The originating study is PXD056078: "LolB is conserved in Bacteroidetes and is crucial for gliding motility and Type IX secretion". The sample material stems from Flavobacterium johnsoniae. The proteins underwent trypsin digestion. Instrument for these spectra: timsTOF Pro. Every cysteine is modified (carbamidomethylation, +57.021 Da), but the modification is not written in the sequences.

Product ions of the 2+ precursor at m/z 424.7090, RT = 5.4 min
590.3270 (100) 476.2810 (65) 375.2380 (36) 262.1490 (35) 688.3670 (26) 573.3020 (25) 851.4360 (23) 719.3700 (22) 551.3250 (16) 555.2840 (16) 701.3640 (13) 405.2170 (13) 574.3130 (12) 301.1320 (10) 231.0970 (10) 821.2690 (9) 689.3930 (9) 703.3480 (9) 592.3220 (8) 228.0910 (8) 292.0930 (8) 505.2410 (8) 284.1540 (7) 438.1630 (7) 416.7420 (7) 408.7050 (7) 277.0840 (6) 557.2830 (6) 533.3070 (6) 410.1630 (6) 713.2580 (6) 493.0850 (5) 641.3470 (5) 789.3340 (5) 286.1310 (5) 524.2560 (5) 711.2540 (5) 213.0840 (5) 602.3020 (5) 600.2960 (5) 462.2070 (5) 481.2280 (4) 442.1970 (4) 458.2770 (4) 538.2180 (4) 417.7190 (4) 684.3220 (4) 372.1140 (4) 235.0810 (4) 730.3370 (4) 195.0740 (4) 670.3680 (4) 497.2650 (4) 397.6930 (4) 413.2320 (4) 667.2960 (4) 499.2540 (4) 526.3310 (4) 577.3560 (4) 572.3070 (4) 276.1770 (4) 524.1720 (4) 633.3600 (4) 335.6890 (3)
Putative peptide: EENTISR - 0.99
Mods: none; Molecular formula: C33H57N11O15; Theoretical neutral mass: 847.4036 Da; Matched intensity: 46%; Bond coverage: 5 of 6; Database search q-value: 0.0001; Organism: Flavobacterium johnsoniae
Fragment annotation: 231.10 = a2; 262.15 = y2; 375.24 = y3; 458.28 = y4-H2O; 476.28 = y4; 572.31 = y5-H2O; 573.30 = y5-NH3; 590.33 = y5; 701.36 = y6-H2O; 719.37 = y6